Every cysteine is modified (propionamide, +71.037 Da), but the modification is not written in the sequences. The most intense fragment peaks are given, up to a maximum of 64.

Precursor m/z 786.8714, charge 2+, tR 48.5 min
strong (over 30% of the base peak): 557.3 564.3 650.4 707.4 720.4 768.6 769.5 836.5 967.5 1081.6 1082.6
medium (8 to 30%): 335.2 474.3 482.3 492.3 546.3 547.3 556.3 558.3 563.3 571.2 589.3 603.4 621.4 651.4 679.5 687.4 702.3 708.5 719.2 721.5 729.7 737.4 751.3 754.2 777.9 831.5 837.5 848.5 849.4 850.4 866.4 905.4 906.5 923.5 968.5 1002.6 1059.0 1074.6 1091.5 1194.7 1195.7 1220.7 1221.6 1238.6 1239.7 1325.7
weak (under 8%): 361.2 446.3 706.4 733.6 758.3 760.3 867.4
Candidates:
1) GGTYLNMEGPAFSTK	99%
Elemental formula: C69H105N17O23S; Theoretical neutral mass: 1571.7290 Da; Precursor error: -0.5 ppm; Intensity explained: 63%; Backbone bonds with an ion: 11 of 14; Measured neutral mass: 1571.728 Da; Stretches of unproven order: G2-T3, P10-A11, T14-K15
Ion assignments: y3 at 335.2, y4 at 482.3, y6 at 650.4, y7 at 707.4, y8 at 836.5, y9 at 967.5, y10 at 1081.6, y11 at 1194.7, y12++ at 679.5, y14++ at 758.3, b5 at 492.3, b7 at 737.4, b8 at 866.4, b9 at 923.5, b11 at 1091.5, b12 at 1238.6, b13 at 1325.7, b4-H2O at 361.2, b5-H2O at 474.3, b6-NH3 at 589.3, b8-H2O at 848.5, b9-H2O at 905.4, b10-H2O at 1002.6, b11-NH3 at 1074.6, b12-H2O at 1220.7, b12-NH3 at 1221.6, precursor-H2O++ at 777.9, y6 isotope at 651.4, y7 isotope at 708.5, y8 isotope at 837.5, b8 isotope at 867.4, y9 isotope at 968.5, y10 isotope at 1082.6, y11 isotope at 1195.7, b12 isotope at 1239.7

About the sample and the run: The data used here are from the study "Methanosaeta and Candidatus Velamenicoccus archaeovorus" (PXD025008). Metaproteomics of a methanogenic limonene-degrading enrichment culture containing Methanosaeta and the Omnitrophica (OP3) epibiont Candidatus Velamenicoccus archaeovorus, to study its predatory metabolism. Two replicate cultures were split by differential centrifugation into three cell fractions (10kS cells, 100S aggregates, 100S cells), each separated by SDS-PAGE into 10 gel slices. The sample was digested using trypsin. The spectra come from LTQ Orbitrap Velos, and fragmentation was by CID. MS2 resolution: low (0.5 m/z tolerance).